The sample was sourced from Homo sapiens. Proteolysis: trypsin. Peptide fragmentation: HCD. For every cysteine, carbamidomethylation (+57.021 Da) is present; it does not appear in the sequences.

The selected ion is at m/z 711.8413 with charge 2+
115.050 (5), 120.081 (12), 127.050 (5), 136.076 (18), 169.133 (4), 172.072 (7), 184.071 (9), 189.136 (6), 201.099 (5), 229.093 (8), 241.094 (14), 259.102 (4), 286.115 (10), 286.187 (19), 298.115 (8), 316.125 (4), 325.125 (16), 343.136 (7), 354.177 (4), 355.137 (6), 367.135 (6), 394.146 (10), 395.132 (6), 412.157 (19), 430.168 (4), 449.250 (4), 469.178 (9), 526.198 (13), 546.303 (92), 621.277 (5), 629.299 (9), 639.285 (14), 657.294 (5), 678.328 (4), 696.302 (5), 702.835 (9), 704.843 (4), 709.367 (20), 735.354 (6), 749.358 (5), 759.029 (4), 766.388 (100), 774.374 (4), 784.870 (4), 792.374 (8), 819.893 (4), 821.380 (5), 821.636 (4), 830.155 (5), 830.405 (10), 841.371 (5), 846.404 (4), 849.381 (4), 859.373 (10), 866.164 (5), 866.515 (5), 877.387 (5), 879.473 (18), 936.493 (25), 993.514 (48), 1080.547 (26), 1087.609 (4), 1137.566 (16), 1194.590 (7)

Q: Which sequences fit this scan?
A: GGGGGGSGGIGYPYPR[+14.0157]
Assignment confidence: confident
Competing matches: nothing close

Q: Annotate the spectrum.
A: y1 at 189.14; y2 at 286.19; y3 at 449.25; y4 at 546.30; y5 at 709.37; y6 at 766.39; y7 at 879.47; y8 at 936.49; y9 at 993.51; y10 at 1080.55; y11 at 1137.57; y12 at 1194.59; b2 at 115.05; b3 at 172.07; b4 at 229.09; b5 at 286.12; b6 at 343.14; b7 at 430.17; b10 at 657.29; b12 at 877.39; y6-NH3 at 749.36; b6-H2O at 325.13; b7-H2O at 412.16; b8-H2O at 469.18; b9-H2O at 526.20; b10-H2O at 639.29; b11-H2O at 696.30; b12-H2O at 859.37; a4 at 201.10; a10 at 629.30; a12 at 849.38; p-H2O++ at 702.84; GGGS internal at 259.10; Imm-Y at 136.08

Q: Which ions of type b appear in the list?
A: b2, b3, b4, b5, b6, b7, b10 and b12.

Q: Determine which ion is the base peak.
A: The signal at m/z 766.388 corresponds to y6, namely the last 6 residues (GYPYPR), charge 1+.

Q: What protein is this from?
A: Heterogeneous nuclear ribonucleoprotein U (HNRNPU, Q00839), residues 740 to 755.

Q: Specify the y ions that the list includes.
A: y1, y2, y3, y4, y5, y6, y7, y8, y9, y10, y11 and y12.